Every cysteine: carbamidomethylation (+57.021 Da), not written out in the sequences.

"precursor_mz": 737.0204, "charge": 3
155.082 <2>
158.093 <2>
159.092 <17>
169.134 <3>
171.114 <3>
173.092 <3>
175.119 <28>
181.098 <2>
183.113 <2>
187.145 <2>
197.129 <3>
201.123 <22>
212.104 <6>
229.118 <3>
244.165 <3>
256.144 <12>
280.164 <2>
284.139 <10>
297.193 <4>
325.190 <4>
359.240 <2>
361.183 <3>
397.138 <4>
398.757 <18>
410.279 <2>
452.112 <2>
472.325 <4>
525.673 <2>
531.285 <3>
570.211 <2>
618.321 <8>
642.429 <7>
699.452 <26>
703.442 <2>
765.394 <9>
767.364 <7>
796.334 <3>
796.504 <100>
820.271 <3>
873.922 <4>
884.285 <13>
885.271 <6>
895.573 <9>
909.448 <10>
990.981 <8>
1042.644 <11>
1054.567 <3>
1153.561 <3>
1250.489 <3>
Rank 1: VGECMCM(ox)PWFVPGGLLALR (50%) or VGECM(ox)CMPWFVPGGLLALR (45%)
From protein: Cornifelin (DPMN_054661, A0A9D4CPW3); Species: Dreissena polymorpha; Precursor neutral mass: 2208.039 Da
Peak assignments (best match): 155.082 int PG, 158.093 y(1)-NH3+, 159.092 W immonium, 169.134 int VP-CO, 171.114 int GL, 175.119 y(1)+, 197.129 int VP, 212.104 int PGG, 256.144 int PW-CO, 284.139 int PW, 325.190 int PGGL, 359.240 y(3)+, 398.757 y(8)++, 452.112 int CMC, 472.325 y(4)+, 642.429 y(6)+, 699.452 y(7)+, 796.504 y(8)+, 884.285 b(7)+, 895.573 y(9)+, 1042.644 y(10)+, 1250.489 b(10)-CH4SO+

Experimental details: Species sampled: Dreissena polymorpha. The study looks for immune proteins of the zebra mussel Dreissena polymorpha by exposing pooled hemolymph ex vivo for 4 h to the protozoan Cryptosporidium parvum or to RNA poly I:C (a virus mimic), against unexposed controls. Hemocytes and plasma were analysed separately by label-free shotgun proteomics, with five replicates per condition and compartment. Digestion was done with trypsin. Instrument of acquisition: Q Exactive HF.